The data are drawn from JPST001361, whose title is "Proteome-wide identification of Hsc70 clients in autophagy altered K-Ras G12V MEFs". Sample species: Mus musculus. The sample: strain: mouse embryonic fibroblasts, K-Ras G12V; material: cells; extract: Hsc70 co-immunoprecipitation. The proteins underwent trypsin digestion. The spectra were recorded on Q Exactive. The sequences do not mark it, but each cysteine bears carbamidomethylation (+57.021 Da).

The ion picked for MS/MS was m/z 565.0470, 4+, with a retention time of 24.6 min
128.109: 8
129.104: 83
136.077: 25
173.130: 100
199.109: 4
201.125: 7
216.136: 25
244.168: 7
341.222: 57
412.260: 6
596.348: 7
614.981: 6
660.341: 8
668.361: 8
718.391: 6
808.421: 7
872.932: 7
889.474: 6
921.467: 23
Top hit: SISKPEGTPRGPQVYTM[+15.9949]APPK
Probability: 0.90
Alternative assignments: -
Chemical formula: C99H161N27O31S; Mass error: +0.7 ppm; Precursor neutral mass: 2256.159 Da; Order not fixed by the main ion series: S1-I2, S3-K4, G7-Q13, V14-Y15, T16-M17, P20-K21
Interpreted peaks: 244.168 -> y2 +PK, 341.222 -> y3 +P, 412.260 -> y4 +A, 660.341 -> y6 +TM[+15.9949], 808.421 -> y15++, 872.932 -> y16++ +E, 921.467 -> y17++ +P, 201.125 -> b2 +SI, 668.361 -> b13++, 129.104 -> y1-H2O, 596.348 -> y6-CH4SO, 889.474 -> y17-CH4SO++, 173.130 -> a2, 199.109 -> internal TP, 216.136 -> internal SK, 136.077 -> imm. Y